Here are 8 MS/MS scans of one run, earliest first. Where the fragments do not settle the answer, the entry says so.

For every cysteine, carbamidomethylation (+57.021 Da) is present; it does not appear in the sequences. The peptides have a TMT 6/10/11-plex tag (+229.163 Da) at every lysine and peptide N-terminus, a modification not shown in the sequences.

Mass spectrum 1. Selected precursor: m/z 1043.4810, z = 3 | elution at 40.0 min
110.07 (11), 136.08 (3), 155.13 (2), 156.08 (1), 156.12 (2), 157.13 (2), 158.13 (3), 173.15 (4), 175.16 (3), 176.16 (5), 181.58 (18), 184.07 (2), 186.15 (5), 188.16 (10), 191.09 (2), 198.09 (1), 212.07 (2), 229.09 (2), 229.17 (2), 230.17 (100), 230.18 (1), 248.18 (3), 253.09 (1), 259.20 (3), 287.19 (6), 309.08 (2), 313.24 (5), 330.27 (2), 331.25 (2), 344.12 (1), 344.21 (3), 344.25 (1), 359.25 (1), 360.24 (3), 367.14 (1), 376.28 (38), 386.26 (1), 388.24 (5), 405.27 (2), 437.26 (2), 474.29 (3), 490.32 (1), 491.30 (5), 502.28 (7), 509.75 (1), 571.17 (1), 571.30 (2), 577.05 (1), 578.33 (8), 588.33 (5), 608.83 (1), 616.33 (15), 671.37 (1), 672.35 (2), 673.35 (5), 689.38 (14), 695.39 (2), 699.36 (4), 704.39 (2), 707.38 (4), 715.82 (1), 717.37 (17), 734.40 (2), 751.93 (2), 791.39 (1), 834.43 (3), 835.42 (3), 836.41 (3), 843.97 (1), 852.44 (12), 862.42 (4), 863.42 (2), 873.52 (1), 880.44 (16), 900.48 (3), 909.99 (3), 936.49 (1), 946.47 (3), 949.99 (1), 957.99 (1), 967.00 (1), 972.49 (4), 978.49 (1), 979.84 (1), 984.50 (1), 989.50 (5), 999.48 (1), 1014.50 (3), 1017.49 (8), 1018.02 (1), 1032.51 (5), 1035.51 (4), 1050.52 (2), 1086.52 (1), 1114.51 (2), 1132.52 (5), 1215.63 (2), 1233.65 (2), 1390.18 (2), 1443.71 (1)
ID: GTNNTYHNNNS(ph)IKS(ph)QQESDK isolated at M+2
Match probability: 90%
Alternatives: none in contention
Peak identities: cleaved tag (230.17), y1 (376.28), b5 (717.37), b6 (880.44), b4 (616.33), a5 (689.38), a6 (852.44), H immonium (110.07), b7 (1017.49), y3 (578.33), b3 (502.28), b1 (287.19), a4 (588.33), a7 (989.50), y7-H3PO4 (1032.51), y2 (491.30), b2 (388.24), b5-H2O (699.36), b6-H2O (862.42), y4 (707.38), a2 (360.24), Y immonium (136.08), a1 (259.20), a3 (474.29), y6-NH3 (946.47), y8-H3PO4++ (695.39), int NN (229.09), y9-H3PO4++ (751.93), b8-NH3 (1114.51), b6-NH3 (863.42), b13-H3PO4++ (949.99), b7-H2O (999.48), y1-NH3 (359.25)

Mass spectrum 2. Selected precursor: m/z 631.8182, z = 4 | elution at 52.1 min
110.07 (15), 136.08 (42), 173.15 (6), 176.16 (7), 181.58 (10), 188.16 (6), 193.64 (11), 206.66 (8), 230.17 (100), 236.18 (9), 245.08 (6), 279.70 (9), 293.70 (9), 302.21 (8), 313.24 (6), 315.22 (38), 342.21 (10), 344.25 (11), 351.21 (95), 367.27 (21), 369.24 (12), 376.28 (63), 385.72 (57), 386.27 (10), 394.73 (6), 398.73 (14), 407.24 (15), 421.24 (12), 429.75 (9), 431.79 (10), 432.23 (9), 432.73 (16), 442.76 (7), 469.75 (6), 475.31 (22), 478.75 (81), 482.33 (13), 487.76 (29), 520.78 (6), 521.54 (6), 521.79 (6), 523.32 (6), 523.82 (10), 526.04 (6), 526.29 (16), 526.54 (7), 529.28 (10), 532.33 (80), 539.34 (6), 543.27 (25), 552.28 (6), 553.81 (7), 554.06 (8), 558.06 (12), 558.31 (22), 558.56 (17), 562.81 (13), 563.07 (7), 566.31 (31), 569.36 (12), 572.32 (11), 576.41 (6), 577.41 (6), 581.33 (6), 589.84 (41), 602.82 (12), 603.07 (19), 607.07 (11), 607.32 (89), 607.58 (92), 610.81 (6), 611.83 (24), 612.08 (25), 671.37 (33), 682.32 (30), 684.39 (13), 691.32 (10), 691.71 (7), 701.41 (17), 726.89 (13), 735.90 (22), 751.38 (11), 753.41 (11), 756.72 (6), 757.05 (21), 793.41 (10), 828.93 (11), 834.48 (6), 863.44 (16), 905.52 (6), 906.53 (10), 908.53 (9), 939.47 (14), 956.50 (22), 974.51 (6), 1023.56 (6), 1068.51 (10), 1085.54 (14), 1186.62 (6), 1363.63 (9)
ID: RISDSADEY(ph)N(deam)NSEKK
Match probability: 45%
Alternatives: RISDS(ph)ADEYNNSEKK isolated at M+1 (confidence 35%); RISDSADEY(ph)NN(deam)SEKK (confidence 10%)
Peak identities for the first candidate: cleaved tag (230.17), b4++ (351.21), precursor-H3PO4++++ M+1 (607.58), precursor-H3PO4++++ (607.32), b7-H2O++ (478.75), y5++ (532.33), y1 (376.28), b5-H2O++ (385.72), Y immonium (136.08), y6++ (589.84), b7++ (487.76), b8-H2O++ (543.27), y4++ (475.31), b7-H2O (956.50), y2++ (367.27), b4 (701.41), b8-H2O (1085.54), b2-NH3 (482.33), b4-NH3 (684.39), b3-NH3 (569.36), b6-H2O++ (421.24), b1++ (193.64), y5-NH3++ (523.82), y3++ (431.79), b4-H2O++ (342.21), b1 (386.27), b3++ (293.70), y5-H2O++ (523.32), b5++ (394.73), int DE (245.08), y6-NH3++ (581.33), b8++ (552.28), b7 (974.51)

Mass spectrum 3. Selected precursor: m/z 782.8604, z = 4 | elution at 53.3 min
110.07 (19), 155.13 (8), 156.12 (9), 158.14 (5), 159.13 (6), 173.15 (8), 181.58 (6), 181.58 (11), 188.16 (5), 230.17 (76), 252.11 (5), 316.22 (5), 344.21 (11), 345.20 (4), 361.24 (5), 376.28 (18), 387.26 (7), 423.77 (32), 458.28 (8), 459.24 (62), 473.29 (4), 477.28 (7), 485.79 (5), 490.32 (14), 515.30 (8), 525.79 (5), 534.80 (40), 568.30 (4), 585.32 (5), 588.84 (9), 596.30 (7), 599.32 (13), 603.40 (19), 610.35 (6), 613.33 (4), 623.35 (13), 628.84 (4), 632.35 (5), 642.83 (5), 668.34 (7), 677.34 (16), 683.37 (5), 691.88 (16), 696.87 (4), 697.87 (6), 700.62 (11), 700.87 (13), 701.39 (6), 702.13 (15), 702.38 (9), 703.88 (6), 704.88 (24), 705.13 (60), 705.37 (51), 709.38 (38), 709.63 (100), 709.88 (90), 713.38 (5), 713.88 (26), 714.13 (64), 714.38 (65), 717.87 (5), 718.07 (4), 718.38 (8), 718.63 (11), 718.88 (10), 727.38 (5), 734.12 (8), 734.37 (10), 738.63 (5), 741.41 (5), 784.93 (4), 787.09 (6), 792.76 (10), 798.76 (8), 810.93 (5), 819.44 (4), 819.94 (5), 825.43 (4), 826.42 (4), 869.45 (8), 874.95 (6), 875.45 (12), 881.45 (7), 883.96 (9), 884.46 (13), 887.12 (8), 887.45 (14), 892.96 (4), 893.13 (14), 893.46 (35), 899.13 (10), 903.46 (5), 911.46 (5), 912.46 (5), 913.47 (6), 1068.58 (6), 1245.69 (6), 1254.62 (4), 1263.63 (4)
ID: NDHKDESS(ph)VHS(ph)FNS(ph)SRLNK
Match probability: 65%
Alternatives: NDHKDESS(ph)VHS(ph)FNSS(ph)RLNK (confidence 15%); NDHKDES(ph)SVHS(ph)FNS(ph)SRLNK (confidence 5%)
The peaks do not settle the modification site.
Peak identities for the first candidate: cleaved tag (230.17), b2 (459.24), b5++ (534.80), y5++ (423.77), H immonium (110.07), y3 (603.40), y1 (376.28), b8-H3PO4++ (677.34), y2 (490.32), b6++ (599.32), b1 (344.21), y8-H3PO4++ (588.84), y7-H3PO4++ (515.30), y6-H3PO4++ (458.28), b3 (596.30), b4++ (477.28), b5 (1068.58), int DHK (610.35), a1 (316.22), b5-H2O++ (525.79), b7++ (642.83), y2-NH3 (473.29), a3 (568.30)

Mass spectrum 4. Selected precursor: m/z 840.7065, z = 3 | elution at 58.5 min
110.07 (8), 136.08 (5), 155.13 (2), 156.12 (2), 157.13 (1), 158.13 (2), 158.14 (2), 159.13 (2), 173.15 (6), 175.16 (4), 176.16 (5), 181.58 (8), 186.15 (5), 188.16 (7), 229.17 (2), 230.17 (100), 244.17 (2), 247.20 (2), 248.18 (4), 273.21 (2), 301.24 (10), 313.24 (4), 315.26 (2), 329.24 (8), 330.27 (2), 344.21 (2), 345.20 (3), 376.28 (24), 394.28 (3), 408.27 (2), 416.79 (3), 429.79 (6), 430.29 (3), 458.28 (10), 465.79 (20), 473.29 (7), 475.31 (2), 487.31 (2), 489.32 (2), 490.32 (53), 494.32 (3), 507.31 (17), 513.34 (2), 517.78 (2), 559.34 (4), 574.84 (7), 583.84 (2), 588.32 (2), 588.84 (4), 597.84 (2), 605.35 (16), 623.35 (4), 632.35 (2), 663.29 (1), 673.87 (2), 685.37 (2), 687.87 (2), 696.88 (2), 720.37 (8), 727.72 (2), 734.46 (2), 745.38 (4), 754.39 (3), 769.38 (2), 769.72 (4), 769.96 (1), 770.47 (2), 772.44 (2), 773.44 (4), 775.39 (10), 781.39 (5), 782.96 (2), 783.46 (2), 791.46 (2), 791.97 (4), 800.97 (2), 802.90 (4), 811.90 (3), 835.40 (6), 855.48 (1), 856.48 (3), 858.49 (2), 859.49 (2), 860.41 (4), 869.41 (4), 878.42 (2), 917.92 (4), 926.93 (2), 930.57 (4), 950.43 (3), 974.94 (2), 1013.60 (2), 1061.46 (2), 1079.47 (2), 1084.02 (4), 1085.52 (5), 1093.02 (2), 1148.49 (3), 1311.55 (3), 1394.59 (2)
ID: none found

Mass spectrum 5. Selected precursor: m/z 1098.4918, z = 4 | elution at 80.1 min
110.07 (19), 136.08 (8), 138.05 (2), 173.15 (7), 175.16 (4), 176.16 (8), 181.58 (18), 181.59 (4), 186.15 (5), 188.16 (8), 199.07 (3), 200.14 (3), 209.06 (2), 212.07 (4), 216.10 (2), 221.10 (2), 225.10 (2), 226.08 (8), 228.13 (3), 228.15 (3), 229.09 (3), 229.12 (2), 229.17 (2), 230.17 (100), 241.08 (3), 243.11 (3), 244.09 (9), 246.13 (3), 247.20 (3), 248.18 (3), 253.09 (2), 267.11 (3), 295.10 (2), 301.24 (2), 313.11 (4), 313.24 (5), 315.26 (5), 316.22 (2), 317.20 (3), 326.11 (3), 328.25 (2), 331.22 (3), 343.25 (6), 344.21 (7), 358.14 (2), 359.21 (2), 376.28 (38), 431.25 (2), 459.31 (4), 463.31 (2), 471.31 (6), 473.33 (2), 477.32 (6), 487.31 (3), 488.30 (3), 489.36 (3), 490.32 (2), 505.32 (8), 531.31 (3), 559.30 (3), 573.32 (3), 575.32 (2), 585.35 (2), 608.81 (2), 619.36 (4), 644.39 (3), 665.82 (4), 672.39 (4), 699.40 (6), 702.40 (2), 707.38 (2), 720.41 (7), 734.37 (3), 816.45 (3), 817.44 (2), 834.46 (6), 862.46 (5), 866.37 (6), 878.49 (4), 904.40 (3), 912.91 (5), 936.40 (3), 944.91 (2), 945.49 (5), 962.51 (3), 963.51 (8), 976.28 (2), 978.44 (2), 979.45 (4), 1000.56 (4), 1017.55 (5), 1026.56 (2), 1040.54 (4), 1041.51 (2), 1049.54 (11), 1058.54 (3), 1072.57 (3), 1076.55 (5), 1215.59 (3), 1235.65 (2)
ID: IQNNYTHDDS(ph)M(ox)NNNIVENENINECINQNTNEK isolated at M+1
Match probability: 90%
Alternatives: none in contention
Peak identities: cleaved tag (230.17), y1 (376.28), H immonium (110.07), y2 (505.32), Y immonium (136.08), b6 (963.51), y4 (720.41), b4 (699.40), b2 (471.31), b1 (343.25), y5 (834.46), b5 (862.46), b6-H2O (945.49), a1 (315.26), y7 (1076.55), y3 (619.36), b9++ (665.82), y5-H2O (816.45), y7-H2O (1058.54), y6 (962.51), y2-H2O (487.31), b8 (1215.59), b14-H3PO4++ (944.91), int NEN (358.14), b3 (585.35), y4-H2O (702.40)

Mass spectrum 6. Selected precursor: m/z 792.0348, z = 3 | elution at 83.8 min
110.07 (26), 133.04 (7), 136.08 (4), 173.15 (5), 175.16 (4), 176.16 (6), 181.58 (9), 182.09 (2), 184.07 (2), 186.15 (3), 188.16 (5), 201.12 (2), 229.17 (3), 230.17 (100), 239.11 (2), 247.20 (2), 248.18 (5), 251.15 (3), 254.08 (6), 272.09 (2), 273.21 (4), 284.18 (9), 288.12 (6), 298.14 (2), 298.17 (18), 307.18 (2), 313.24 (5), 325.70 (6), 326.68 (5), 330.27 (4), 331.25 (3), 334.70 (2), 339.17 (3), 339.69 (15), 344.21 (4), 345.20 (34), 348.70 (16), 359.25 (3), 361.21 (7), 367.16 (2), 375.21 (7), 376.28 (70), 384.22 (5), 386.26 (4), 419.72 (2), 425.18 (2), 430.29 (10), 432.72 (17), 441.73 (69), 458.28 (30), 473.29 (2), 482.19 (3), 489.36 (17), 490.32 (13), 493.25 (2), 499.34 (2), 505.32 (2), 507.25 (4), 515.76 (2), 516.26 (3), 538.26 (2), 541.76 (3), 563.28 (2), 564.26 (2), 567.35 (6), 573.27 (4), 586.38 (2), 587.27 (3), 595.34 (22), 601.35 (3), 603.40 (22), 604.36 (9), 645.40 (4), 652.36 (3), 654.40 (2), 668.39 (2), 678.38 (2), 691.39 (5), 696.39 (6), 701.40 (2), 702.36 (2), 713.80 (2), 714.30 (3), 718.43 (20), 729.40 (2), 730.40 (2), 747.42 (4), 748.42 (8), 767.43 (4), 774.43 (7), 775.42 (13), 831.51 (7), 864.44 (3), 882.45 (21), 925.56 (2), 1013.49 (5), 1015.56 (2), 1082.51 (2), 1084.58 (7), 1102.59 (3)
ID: DIHTADMCSS(ph)DLDNIK isolated at M+1
Match probability: 60%
Alternatives: DIHTADMCS(ph)SDLDNIK isolated at M+1 (confidence 35%)
The peaks do not settle the modification site.
Peak identities for the first candidate: cleaved tag (230.17), y1 (376.28), b6++ (441.73), b1 (345.20), b2 (458.28), H immonium (110.07), b3 (595.34), y3 (603.40), b6 (882.45), y4 (718.43), b3++ (298.17), b6-H2O++ (432.72), y2 (489.36), b4++ (348.70), b4-H2O++ (339.69), a2 (430.29), b5-H2O++ (375.21), y5 (831.51), C(cam) immonium (133.04), b4 (696.39), int TAD (288.12), a3 (567.35), b5++ (384.22), b7 (1013.49), b5 (767.43), b7++ (507.25), b6-H2O (864.44), y1-NH3 (359.25), int IH (251.15), b8++ (587.27), y8-H3PO4 (1102.59), b4-H2O (678.38), int HTAD (425.18), y7-H3PO4 (1015.56), int HT (239.11), y4-NH3 (701.40), y3-NH3 (586.38), a4 (668.39)

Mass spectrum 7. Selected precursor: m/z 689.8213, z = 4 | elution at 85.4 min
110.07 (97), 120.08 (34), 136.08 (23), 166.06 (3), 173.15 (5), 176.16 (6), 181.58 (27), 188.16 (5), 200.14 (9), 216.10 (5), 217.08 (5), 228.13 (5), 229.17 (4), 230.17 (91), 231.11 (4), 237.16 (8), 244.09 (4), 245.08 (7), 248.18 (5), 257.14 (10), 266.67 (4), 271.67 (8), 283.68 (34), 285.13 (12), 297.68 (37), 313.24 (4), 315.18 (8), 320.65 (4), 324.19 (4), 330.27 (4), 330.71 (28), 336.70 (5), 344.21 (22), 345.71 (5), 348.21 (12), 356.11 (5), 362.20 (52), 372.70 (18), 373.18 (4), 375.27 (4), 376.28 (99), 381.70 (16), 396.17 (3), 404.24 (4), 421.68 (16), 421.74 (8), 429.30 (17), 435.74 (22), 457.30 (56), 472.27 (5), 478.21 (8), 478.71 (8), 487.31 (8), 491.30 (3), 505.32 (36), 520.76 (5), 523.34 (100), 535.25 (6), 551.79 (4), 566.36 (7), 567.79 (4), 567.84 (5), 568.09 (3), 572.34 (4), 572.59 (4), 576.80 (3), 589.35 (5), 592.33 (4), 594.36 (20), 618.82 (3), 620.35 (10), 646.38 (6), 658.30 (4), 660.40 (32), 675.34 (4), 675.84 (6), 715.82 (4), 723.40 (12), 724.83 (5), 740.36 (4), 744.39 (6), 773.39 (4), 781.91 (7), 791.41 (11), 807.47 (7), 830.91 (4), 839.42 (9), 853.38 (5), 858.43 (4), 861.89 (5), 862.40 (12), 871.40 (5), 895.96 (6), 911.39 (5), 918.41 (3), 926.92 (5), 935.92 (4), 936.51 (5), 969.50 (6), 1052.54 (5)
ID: SRSSN(deam)NIY(ph)TNEEDEFHFK
Match probability: 65%
Alternatives: another sequence or form (confidence 35%)
Peak identities: y2 (523.34), y1 (376.28), H immonium (110.07), cleaved tag (230.17), F immonium (120.08), y3 (660.40), y3++ (330.71), Y immonium (136.08), b5-H2O++ (372.70), b5++ (381.70), b3-H2O++ (271.67), b2++ (237.16), b4-H2O++ (315.18), y4 (807.47), b5-H2O (744.39), y5 (936.51), b4++ (324.19), y4++ (404.24), b6-H2O (858.43), b10-NH3++ (715.82), b9-H2O++ (658.30)

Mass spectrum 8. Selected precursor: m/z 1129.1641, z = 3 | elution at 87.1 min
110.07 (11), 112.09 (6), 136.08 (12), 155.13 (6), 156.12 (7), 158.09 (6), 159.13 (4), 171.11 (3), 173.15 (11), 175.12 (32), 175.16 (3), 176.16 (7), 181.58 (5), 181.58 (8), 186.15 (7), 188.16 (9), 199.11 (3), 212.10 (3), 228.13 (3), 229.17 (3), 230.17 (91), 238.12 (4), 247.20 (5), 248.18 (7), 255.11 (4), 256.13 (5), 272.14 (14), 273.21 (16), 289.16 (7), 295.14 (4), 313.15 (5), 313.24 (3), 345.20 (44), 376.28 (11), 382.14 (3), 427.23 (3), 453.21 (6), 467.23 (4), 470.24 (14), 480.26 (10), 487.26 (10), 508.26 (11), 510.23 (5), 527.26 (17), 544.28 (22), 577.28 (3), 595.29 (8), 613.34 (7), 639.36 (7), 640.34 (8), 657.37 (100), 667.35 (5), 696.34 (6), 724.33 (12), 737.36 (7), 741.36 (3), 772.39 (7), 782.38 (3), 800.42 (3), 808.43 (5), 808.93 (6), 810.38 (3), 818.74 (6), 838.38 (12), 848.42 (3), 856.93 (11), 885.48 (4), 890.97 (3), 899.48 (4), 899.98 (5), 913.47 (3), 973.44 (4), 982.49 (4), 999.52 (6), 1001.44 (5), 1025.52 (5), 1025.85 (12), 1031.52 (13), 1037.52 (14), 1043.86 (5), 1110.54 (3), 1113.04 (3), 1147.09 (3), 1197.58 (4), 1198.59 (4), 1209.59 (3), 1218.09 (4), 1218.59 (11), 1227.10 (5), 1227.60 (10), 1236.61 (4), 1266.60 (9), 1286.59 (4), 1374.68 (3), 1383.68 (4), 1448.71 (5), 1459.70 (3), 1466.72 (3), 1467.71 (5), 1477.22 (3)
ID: DYSENYERKS(ph)IS(ph)S(ph)ENIDIGPTNR
Match probability: 98%
Alternatives: none in contention
Peak identities: y6 (657.37), cleaved tag (230.17), b1 (345.20), y1 (175.12), y5 (544.28), y5-NH3 (527.26), y2-NH3 (272.14), y4-NH3 (470.24), b5 (838.38), Y immonium (136.08), b4 (724.33), b2 (508.26), b10-H3PO4++ (856.93), a2 (480.26), y4 (487.26), y6-NH3 (640.34), b3 (595.29), y6-H2O (639.36), y7 (772.39), y2 (289.16), R-NH3 immonium (112.09), y1-NH3 (158.09), y9 (999.52), a4 (696.34), b6 (1001.44), int GPT (256.13), int PTN (313.15), y11-H3PO4 M+1 (1198.59), y9-NH3 (982.49), y8 (885.48), a6 (973.44), b8 (1286.59), int GPT-H2O (238.12), int PTN-H2O (295.14), y11-H3PO4 (1197.58), b11-H3PO4++ (913.47), a5 (810.38), y10-H2O (1110.54), int IG (171.11), int PT (199.11), b3-H2O (577.28), int NI (228.13)

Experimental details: Sample origin: Plasmodium falciparum 3D7. Recorded for this sample: strain: 3D7 DiCre PP7-HA:loxP; material: schizonts (saponin-lysed parasite pellet); medium: RPMI 1640 with Albumax II in human erythrocytes; extract: SMOAC phosphopeptide enrichment, basic reversed-phase fractionation; tmt channels: vehicle (DMSO) vs rapamycin-induced PP7 disruption, 5 each; fraction: fraction 4. Enzymatic digestion was performed using trypsin. Acquisition: HCD on Orbitrap Eclipse.